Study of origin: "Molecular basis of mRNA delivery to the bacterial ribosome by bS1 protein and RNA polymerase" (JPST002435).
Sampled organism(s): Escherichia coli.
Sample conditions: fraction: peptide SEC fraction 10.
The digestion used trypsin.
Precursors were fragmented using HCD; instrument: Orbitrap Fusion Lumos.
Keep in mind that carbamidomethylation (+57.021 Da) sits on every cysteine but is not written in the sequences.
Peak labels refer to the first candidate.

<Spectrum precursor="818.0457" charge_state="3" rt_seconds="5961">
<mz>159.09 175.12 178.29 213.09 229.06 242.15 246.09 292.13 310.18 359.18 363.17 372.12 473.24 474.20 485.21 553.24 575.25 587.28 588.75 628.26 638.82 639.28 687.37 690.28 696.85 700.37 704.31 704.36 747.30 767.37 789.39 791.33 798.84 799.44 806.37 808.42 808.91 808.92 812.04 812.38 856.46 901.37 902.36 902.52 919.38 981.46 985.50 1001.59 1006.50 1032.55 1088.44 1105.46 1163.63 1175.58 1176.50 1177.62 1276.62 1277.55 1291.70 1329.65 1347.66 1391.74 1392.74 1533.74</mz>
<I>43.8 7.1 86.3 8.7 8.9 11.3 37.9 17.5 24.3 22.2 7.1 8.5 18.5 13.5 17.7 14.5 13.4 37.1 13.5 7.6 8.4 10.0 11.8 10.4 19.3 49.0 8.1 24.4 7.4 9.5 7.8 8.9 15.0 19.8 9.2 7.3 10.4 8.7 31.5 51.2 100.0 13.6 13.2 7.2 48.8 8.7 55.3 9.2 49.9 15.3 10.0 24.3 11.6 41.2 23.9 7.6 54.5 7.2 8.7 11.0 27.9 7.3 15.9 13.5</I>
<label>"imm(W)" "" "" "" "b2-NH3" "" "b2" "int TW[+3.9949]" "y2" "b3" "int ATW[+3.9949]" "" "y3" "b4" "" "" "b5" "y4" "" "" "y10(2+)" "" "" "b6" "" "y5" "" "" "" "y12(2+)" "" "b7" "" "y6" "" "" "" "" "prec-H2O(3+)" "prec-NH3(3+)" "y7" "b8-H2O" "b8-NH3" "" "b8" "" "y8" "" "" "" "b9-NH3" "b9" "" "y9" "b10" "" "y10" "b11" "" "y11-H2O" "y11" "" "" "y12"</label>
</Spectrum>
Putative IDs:
* MNIDTDTQWATW[+3.9949]EGVLNYYK 90%
Mods: oxidation to kynurenine on W12; Chemical formula: C110H158N26O36S; Theoretical neutral mass: 2451.1053 Da; Mass error: +4.1 ppm; Matched intensity: 66%; Protein match: Fructose-bisphosphate aldolase class 2 (fbaA, P0AB72); Organism: Escherichia coli; Precursor neutral mass: 2451.115 Da